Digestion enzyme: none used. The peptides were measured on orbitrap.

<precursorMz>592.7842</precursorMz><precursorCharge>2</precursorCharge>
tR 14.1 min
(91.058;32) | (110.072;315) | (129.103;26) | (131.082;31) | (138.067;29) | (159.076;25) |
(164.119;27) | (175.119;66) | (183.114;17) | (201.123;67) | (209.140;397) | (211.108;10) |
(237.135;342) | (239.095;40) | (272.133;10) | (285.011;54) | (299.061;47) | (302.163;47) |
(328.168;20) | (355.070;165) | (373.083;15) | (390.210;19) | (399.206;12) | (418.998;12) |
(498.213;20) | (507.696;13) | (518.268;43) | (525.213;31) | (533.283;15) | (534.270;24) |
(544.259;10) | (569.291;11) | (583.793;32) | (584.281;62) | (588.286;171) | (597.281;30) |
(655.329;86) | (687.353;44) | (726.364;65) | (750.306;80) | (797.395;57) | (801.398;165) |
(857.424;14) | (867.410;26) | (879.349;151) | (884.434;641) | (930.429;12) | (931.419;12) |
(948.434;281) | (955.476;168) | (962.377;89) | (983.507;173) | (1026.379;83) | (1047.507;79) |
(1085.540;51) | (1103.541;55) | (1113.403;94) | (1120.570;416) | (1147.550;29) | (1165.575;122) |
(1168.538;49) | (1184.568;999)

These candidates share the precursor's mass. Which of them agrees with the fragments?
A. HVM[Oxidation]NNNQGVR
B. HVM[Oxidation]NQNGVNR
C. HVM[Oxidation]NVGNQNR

C, HVM[Oxidation]NVGNQNR. Matched b and y fragment ions: 7 for A, 7 for B and 9 for C.

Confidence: near certain
Matched peaks:
- imm. H, 110.072
- y1, 175.119
- a2, 209.140
- b2, 237.135
- y2-NH3, 272.133
- b4, 498.213
- b5-CH4SO, 533.283
- a5, 569.291
- y5, 588.286
- b5, 597.281
- y6, 687.353
- y7, 801.398
- y8-CH4SO, 884.434
- y8, 948.434
- y9-CH4SO, 983.507
- y9, 1047.507
- precursor, 1184.568